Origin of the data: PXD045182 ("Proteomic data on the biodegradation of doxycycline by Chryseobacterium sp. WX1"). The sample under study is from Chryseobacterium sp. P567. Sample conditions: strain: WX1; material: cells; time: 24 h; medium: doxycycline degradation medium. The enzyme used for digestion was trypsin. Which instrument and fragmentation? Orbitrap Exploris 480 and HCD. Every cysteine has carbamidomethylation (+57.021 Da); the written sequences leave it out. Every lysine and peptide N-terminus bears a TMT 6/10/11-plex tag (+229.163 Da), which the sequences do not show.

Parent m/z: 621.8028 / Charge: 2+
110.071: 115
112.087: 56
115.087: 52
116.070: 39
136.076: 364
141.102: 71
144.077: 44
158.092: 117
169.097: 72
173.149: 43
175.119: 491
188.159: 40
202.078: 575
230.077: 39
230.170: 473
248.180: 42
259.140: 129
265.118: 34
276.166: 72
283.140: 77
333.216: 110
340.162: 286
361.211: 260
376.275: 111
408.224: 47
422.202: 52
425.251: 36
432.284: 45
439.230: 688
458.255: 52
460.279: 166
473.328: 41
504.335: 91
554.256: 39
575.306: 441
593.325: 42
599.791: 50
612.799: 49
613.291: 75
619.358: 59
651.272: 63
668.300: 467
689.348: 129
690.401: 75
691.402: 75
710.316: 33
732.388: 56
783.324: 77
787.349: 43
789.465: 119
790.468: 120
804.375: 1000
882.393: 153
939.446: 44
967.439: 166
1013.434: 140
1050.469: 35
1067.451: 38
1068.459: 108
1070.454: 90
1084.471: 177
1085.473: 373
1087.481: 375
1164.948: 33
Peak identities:
175.119  y1
276.166  y2
439.230  y3
554.256  y4
668.300  y5
783.324  y6
882.393  y7
361.211  b1
460.279  b2
575.306  b3
689.348  b4
804.375  b5
967.439  b6
158.092  y1-NH3
259.140  y2-NH3
422.202  y3-NH3
651.272  y5-NH3
787.349  b5-NH3
1050.469  b7-H2O
333.216  a1
432.284  a2
939.446  a6
612.799  precursor-H2O++
613.291  precursor-NH3++
230.077  internal-DN
265.118  internal-YT
112.087  R-NH3 immonium
136.076  Y immonium
230.170  whole tag
Rank 1: MVDNDYTR
Confidence in the match: near certain
Other contenders: none close
Mods: only the fixed ones
Theoretical neutral mass: 1241.5913 Da
Share of listed intensity explained: 61%
Cleavages seen: 7 of 7
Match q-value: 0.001
Source protein: Vgr family protein (EU348_11690, A0A411DN57)
Location: 594-601
Precursor neutral mass: 1241.591 Da
Residues whose order the peaks leave open: none